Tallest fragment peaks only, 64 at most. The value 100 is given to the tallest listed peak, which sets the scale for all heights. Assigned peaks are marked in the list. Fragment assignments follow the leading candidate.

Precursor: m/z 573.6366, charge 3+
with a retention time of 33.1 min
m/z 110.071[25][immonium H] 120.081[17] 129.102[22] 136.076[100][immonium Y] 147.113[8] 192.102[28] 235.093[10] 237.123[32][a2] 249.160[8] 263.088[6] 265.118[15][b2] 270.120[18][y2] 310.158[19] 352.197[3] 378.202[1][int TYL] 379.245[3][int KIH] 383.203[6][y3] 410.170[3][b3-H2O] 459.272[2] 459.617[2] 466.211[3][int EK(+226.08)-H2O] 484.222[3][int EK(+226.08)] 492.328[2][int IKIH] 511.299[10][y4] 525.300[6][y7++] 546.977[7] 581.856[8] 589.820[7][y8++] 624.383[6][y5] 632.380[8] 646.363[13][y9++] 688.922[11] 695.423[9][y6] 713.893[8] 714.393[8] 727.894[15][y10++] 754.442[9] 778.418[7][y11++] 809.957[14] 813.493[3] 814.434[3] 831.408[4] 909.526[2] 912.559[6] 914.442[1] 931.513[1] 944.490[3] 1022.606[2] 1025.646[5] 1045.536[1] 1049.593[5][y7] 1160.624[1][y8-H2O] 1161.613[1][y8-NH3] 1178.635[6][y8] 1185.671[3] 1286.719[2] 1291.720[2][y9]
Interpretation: YTYLEK(+226.08)AIKIHN 90%
Mods: biotinylation on K6
Precursor mass error: +1.1 ppm
Share of listed intensity explained: 56%
Backbone bonds with an ion: 10 of 11
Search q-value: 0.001
Source protein: Ubiquitin carboxyl-terminal hydrolase 7 (USP7, Q93009)
Species: Homo sapiens
Precursor neutral mass: 1717.888 Da
Residues the ladder does not order: H11-N12

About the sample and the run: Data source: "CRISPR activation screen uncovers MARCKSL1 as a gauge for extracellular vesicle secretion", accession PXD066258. Taxon: Homo sapiens. enzyme=trypsin. Fragmentation method: HCD.